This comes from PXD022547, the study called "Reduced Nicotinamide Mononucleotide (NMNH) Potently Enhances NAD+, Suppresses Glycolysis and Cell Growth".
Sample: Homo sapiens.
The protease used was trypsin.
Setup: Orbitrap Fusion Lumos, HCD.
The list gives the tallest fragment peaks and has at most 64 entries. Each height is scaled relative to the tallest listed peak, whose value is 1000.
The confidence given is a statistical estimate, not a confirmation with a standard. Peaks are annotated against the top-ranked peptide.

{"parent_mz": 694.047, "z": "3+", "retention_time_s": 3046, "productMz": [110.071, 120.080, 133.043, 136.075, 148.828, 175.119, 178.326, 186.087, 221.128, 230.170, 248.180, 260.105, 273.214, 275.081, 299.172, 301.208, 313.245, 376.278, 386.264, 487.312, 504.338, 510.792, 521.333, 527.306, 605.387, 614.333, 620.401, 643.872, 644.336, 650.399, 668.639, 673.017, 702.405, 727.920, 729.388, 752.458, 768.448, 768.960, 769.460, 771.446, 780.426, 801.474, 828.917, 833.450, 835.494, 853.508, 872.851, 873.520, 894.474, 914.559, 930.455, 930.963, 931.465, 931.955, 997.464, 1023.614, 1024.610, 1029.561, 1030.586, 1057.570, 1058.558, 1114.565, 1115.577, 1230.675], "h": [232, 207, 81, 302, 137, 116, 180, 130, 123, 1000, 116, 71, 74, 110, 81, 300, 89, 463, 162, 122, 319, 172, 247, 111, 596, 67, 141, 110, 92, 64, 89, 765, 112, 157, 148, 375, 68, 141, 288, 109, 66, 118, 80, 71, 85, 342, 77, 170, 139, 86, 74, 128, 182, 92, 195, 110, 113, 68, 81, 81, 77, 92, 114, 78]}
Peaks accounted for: 376.278 y1 +K(+229.16) | 504.338 y2 +Q | 605.387 y3 +T | 752.458 y4 +F | 853.508 y5 +T | 1023.614 y7 +GL | 521.333 b2 +YK(+229.16) | 620.401 b3 +V | 780.426 b4 +C(+57.02) | 894.474 b5 +N | 1114.565 b7 +YG | 614.333 b8^2 +L | 487.312 y2-NH3 | 835.494 y5-H2O | 729.388 b10-H2O^2 | 120.080 immonium F | 133.043 immonium C(cam) | 136.075 immonium Y | 230.170 cleaved tag | 1024.610 y7+i | 1115.577 b7+i
First choice: YK(+229.16)VC(+57.02)NYGLTFTQK(+229.16)
Confidence: 99%
Modified residues: a TMT 6/10/11-plex tag on K2, carbamidomethylation on C4 and a TMT 6/10/11-plex tag on K13
Elemental formula: C90[13C]8H152N20[15N]2O25S
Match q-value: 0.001
Residues the ladder does not order: Y1-K2